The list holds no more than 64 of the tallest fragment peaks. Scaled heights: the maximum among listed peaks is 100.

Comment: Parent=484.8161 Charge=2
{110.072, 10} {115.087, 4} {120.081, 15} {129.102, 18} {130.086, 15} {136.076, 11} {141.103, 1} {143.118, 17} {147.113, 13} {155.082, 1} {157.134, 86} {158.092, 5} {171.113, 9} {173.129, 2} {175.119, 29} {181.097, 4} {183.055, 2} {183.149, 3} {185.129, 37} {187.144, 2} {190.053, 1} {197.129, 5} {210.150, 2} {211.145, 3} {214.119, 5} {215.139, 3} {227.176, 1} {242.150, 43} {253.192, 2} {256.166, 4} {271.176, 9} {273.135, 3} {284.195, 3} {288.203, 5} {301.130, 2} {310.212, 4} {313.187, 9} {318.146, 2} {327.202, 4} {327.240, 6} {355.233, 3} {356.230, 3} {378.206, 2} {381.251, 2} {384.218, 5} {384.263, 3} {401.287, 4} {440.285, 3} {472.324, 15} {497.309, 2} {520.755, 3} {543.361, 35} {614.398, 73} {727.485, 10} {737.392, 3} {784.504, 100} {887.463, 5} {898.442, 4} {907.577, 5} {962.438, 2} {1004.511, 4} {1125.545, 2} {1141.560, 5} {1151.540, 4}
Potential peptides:
  ALGLAAALLR: almost certain
PTMs: none; Calculated monoisotopic mass: 967.6179 Da; Share of listed intensity explained: 74%; Bonds covered: 8 of 9; Measured neutral mass: 967.618 Da; Order not shown by the fragments: A1-L2
Labelled peaks: 175.12: y1 | 288.20: y2 | 401.29: y3 | 472.32: y4 | 543.36: y5 | 614.40: y6 | 727.49: y7 | 784.50: y8 | 185.13: b2 | 242.15: b3 | 355.23: b4 | 497.31: b6 | 158.09: y1-NH3 | 271.18: y2-NH3 | 384.26: y3-NH3 | 157.13: a2 | 327.24: a4 | 143.12: int(LG-CO) | 171.11: int(LG) | 214.12: int(AAA) | 227.18: int(LL) | 256.17: int(LAA) | 284.20: int(LGL) | 313.19: int(GLAA) | 327.20: int(LAAA)

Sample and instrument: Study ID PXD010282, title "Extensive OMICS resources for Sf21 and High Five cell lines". Species listed for the study: Spodoptera frugiperda and Trichoplusia ni. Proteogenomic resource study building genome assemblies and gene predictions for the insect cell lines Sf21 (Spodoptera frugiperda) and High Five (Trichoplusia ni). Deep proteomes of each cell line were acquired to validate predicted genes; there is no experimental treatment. Conditions of this sample: strain: Sf21; material: cells; extract: tryptic peptides, high pH reversed-phase prefractionated; method: MaxQuant Andromeda peak list, HCD FTMS. The proteins had been digested by trypsin. Processing: isotope clusters collapsed and converted to charge 1; other peaks left as measured.